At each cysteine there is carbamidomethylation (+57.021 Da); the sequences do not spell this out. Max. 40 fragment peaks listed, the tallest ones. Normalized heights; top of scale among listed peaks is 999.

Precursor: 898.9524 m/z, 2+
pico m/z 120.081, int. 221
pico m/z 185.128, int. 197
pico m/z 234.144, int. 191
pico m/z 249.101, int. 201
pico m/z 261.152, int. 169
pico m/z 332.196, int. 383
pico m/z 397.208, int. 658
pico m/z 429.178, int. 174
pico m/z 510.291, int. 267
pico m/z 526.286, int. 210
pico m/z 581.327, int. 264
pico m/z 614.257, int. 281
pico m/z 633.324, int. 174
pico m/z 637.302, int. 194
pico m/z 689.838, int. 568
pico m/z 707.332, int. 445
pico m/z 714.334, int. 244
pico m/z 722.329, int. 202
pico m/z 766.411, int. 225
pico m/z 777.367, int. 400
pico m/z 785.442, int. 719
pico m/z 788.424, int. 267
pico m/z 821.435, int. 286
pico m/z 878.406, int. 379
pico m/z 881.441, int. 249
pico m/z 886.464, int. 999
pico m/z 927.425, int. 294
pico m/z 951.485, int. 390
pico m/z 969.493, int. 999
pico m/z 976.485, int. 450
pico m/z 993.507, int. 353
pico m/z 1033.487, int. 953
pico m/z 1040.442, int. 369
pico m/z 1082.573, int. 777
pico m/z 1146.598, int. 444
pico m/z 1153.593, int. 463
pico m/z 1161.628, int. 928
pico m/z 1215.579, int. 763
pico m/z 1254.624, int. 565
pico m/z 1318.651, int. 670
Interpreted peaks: 234.144 -> y2 +SK, 397.208 -> y3 +Y, 510.291 -> y4 +I, 581.327 -> y5 +A, 886.464 -> y8 +TGF, 185.128 -> b2 +AL, 332.196 -> b3 +F, 120.081 -> immonium F
Proposed peptides:
#1 ALFM[Oxidation]TALM[Oxidation]TGFAIYSK, 99%
Elemental formula: C83H129N17O23S2; Explained intensity: 19%; Backbone bonds with an ion: 7 of 15

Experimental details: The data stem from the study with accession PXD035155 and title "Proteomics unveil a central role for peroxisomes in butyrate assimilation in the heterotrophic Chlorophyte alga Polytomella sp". Taxonomy: Polytomella sp. SAG 198.80. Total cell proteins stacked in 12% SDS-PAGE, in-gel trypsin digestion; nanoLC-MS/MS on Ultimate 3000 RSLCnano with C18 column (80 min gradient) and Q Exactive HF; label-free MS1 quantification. Conditions of this sample: strain: SAG 198.80; material: cells; medium: HBP medium with butyrate (1 gC/L); time: exponential growth phase. Proteins were proteolysed with trypsin. Instrument = Q Exactive HF.